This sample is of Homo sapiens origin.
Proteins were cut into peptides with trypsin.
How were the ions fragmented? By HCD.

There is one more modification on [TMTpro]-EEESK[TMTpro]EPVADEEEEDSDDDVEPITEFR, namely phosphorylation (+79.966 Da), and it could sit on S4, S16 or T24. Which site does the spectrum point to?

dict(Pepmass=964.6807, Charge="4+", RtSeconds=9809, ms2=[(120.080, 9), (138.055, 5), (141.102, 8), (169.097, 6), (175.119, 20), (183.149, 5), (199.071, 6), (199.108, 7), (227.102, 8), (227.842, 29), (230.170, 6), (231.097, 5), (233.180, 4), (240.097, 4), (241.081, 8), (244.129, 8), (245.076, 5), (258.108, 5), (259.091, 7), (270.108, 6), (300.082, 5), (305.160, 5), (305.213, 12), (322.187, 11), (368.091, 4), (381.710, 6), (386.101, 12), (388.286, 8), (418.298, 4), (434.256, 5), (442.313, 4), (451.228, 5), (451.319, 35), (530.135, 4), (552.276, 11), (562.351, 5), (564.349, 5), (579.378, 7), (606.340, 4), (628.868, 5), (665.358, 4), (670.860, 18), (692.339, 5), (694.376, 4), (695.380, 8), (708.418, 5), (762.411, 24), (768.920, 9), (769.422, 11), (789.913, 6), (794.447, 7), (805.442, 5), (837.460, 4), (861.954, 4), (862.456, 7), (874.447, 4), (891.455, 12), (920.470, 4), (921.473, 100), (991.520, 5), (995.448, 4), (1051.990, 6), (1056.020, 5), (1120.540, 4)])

The modification sits at S16, so the peptide is [TMTpro]-EEESK[TMTpro]EPVADEEEEDS[Phospho]DDDVEPITEFR. The assignment to S16 agrees with y4 at 552.276, y6 at 762.411 and y7 at 891.455, while the assignment to T24 does not. S16 fits b6²⁺ at 670.860, b8²⁺ at 768.920 and b10²⁺ at 861.954; the alternative, S4, fails to.

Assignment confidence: almost certain, 99%
Interpreted peaks:
| m/z | ion |
|---|---|
| 120.080 | Imm-F |
| 175.119 | y1 |
| 305.160 | y2-NH3 |
| 305.213 | cleaved tag |
| 322.187 | y2 |
| 381.710 | y6²⁺ |
| 434.256 | b1 |
| 451.228 | y3 |
| 552.276 | y4 |
| 606.340 | b5²⁺ |
| 665.358 | y5 |
| 670.860 | b6²⁺ |
| 692.339 | b3 |
| 762.411 | y6 |
| 768.920 | b8²⁺ |
| 769.422 | b8²⁺ 13C |
| 861.954 | b10²⁺ |
| 862.456 | b10²⁺ 13C |
| 891.455 | y7 |